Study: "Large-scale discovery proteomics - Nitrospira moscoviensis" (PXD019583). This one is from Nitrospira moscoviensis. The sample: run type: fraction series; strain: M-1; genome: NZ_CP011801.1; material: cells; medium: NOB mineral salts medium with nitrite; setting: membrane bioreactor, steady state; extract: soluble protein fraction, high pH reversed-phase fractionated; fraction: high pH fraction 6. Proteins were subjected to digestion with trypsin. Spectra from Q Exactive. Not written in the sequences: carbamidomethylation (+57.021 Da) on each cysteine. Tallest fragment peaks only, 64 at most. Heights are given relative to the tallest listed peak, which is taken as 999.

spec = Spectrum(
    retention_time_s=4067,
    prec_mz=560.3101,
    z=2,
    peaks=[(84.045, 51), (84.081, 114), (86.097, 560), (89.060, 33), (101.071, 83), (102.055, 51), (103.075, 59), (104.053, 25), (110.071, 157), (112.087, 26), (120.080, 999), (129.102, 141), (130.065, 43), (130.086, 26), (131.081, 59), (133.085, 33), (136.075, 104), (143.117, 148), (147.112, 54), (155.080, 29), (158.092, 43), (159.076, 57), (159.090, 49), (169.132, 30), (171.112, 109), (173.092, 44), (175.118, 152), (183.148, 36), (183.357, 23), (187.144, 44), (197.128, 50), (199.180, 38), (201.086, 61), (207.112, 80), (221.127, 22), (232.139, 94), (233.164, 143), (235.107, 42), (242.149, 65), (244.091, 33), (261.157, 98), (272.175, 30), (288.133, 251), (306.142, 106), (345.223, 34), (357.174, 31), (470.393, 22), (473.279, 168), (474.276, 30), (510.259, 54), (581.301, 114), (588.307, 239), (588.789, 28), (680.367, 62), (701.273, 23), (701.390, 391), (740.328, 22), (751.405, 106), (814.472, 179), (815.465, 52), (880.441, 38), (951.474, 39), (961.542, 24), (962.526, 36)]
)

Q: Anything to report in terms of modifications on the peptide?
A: The answer is no.

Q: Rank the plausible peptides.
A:
1) ASFLLDQLGR	0.99

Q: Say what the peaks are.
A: y1 at 175.118 | y2 at 232.139 | y3 at 345.223 | y4 at 473.279 | y5 at 588.307 | y6 at 701.390 | y7 at 814.472 | y8 at 961.542 | b2 at 159.076 | b3 at 306.142 | y1-NH3 at 158.092 | b3-H2O at 288.133 | a2 at 131.081 | int(SF-CO) at 207.112 | int(FL-CO) at 233.164 | int(SF) at 235.107 | int(DQ) at 244.091 | int(FL) at 261.157 | int(LDQ) at 357.174 | imm Q-NH3 at 84.045 | imm L/I at 86.097 | imm Q at 101.071 | imm R-NH3 at 112.087 | imm F at 120.080
Likely interfering peptide: GLAEAVASFTR, charge 2, m/z 561.30; its peaks: b2 at 171.112 | b3 at 242.149 | y5 at 581.301 | y6 at 680.367 | y7 at 751.405